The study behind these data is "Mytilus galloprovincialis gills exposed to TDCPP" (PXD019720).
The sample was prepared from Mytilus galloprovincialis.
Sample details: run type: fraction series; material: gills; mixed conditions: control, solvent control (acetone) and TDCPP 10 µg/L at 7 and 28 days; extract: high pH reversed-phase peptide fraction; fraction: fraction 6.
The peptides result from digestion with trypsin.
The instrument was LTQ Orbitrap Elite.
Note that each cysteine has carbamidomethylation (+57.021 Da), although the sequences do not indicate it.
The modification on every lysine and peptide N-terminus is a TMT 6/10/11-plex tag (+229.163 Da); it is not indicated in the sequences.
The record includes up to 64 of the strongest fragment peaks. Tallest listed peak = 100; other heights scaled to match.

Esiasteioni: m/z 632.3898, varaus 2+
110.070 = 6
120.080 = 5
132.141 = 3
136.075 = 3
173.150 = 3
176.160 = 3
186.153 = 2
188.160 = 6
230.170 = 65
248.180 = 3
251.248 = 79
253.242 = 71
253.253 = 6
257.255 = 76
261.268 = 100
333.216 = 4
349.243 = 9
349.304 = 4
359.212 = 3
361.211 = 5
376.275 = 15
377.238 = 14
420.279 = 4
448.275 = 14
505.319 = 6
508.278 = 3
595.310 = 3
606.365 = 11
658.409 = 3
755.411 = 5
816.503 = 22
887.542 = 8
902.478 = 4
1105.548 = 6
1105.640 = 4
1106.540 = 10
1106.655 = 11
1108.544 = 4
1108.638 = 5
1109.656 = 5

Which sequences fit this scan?
- FAPITEK - high

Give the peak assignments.
F immonium (120.08), cleaved tag (230.17), a1+ (349.24), y1+ (376.28), b1+ (377.24), a2+ (420.28), b2+ (448.28), y2+ (505.32), y3+ (606.37), b4+ (658.41), y5+ (816.50), y6+ (887.54)

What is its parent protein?
Translation initiation factor eIF2B subunit epsilon (MGAL_10B002033, A0A8B6HJ21), residues 31 to 37.

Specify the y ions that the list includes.
y1, y2, y3, y5 and y6.